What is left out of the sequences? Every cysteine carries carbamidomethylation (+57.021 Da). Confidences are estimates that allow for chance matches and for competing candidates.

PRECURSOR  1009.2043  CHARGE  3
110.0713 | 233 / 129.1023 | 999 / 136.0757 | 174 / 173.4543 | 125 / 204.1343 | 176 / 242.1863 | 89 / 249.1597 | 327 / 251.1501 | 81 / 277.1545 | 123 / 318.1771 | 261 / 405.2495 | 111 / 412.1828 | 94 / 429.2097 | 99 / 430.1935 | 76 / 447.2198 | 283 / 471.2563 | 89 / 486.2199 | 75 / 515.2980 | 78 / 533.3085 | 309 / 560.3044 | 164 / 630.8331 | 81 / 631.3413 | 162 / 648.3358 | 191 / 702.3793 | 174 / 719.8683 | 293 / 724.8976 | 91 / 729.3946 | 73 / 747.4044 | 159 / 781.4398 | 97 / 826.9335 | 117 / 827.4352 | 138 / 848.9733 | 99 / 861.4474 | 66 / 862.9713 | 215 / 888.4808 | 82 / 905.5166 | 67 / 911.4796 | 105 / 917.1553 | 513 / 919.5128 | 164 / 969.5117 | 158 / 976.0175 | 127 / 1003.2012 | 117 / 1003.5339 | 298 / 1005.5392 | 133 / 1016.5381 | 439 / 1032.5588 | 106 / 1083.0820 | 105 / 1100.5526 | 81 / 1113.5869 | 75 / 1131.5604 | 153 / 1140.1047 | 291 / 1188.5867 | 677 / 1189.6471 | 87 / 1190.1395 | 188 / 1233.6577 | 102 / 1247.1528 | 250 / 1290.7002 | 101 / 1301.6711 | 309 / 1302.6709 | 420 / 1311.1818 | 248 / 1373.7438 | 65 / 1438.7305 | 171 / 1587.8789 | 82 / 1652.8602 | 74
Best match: YLKQDVNTLNAITLHLGN[Deamidated]GASVAAIENGK
Assignment confidence: 99%
PTMs: deamidation on N18; Elemental formula: C132H217N37O44; Calculated mass: 3024.5880 Da; Intensity explained: 90%; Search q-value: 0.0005; Protein: Acetate kinase (ackA, A0AA86ALM5); Taxon: Sulfurospirillum multivorans
Matched peaks: 129.10: y1-H2O; 1188.59: y13; 917.16: y27 3+; 1016.54: y11; 1302.67: y26-NH3 2+; 249.16: a2; 1301.67: y14; 533.31: b4; 1003.53: precursor-NH3 3+; 719.87: y15 2+; 1140.10: y23 2+; 447.22: y4; 318.18: y3; 1247.15: y25 2+; 1311.18: y26 2+; 110.07: imm. H; 862.97: b15 2+; 648.34: b5; 1190.14: y24 2+ 13C; 204.13: y2; 702.38: y7; 136.08: imm. Y; 1438.73: y15; 919.51: b16 2+; 560.30: y5; 631.34: y6; 747.40: b6; 1131.56: y12; 827.44: y17 2+ 13C; 1005.54: b18 2+; 976.02: y20 2+; 277.15: b2; 1003.20: precursor-H2O 3+; 826.93: y17 2+; 405.25: b3; 1032.56: y21 2+; 1083.08: y22 2+; 1233.66: b24 2+; 429.21: y4-H2O; 242.19: int(LK); 471.26: y10-H2O 2+; 1189.65: y24 2+; 1587.88: b14; 888.48: y9; 251.15: int(LH); 630.83: b11 2+; 515.30: b4-H2O; 430.19: y4-NH3; 1652.86: y17; 729.39: b6-H2O; 861.45: b7; 1373.74: b12

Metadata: Species in the dataset: Sulfurospirillum multivorans and Sulfurospirillum cavolei NBRC 109482. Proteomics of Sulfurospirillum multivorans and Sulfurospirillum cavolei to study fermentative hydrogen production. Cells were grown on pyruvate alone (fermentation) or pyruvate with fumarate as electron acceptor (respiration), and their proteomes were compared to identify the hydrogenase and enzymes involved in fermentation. Sample details: material: cells; extract: crude extract, short SDS gel cleanup. Enzyme used for proteolysis: trypsin. For these measurements the instrument was Orbitrap Fusion and fragmentation was done by HCD.